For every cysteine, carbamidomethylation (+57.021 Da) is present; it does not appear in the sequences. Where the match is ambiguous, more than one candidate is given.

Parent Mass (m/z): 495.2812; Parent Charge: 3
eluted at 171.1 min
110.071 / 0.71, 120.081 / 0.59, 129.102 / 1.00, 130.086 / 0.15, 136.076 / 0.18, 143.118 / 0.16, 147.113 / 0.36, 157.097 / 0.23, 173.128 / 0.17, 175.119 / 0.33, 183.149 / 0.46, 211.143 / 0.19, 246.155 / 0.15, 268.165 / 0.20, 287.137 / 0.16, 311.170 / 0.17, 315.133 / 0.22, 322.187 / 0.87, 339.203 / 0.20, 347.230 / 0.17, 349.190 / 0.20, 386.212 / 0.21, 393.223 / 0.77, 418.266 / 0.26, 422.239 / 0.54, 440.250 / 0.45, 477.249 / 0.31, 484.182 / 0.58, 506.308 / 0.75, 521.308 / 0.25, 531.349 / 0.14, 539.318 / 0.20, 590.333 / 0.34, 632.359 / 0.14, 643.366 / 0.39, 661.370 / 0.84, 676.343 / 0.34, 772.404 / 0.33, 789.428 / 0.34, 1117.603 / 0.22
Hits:
* GVPIGATVQAIQAMK: 0.99
Molecular formula: C65H114N18O19S
Precursor error: -0.7 ppm
Matched intensity: 38%
Bonds covered: 8 of 14
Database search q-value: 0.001
Peptide ends: one end was not made by the enzyme
Fragment matches:
m/z 129.102: a2
m/z 661.370: y6
m/z 440.250: internal-PIGAT
m/z 147.113: y1
m/z 590.333: y5
m/z 789.428: y7
m/z 772.404: y7-17
m/z 477.249: y4
m/z 157.097: b2
m/z 1117.603: y11
m/z 349.190: y3
m/z 539.318: internal-PIGATV
m/z 268.165: internal-PIG
m/z 339.203: internal-PIGA
m/z 130.086: y1-17

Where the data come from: The sample: organism: Synechococcus; treatment: cyanophage infection. The peptides come from proteins digested with trypsin. Mass spectrometer Q Exactive, fragmentation HCD.